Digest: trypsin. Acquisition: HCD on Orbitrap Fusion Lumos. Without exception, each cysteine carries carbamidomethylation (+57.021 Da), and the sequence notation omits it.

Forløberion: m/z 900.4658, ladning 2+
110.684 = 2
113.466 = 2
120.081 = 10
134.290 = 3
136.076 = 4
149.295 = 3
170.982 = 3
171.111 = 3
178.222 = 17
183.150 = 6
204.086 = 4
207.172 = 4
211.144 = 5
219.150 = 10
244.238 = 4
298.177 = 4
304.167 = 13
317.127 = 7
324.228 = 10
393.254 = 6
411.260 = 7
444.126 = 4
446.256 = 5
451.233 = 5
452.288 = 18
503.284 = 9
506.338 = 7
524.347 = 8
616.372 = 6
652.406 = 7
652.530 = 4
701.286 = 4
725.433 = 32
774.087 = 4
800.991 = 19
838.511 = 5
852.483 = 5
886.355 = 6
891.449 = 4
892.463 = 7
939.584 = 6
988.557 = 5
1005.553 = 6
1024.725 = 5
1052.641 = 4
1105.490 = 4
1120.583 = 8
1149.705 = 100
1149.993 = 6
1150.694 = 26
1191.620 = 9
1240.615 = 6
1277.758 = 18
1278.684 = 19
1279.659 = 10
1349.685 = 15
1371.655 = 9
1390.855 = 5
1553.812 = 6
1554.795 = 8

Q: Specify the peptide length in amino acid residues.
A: 17 amino acid residues.

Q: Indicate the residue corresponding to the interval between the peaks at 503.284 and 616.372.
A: The peaks are 113.088 apart, matching leucine or isoleucine (L/I) with residue mass 113.084.

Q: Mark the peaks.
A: y4 = 446.26; y5 +G = 503.28; y6 +I = 616.37; y8 +FE = 892.46; y9 +L = 1005.55; y10 +D = 1120.58; y11 +A = 1191.62; y13 +AS = 1349.69; y15 +GF = 1553.81; b3 +VFG = 304.17; b4 +F = 451.23; b12-18 = 1279.66; a2 = 219.15; prec-18^2 = 891.45; imm. F = 120.08

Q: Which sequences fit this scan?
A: VFGFASADLFEIGLEGK (very strong)
Another precursor seems to contribute: SLPLLQPLTLPPGLSVR (2+), giving b3 = 298.18; b4 = 411.26; y8 = 838.51; y10 = 1052.64; y12 = 1277.76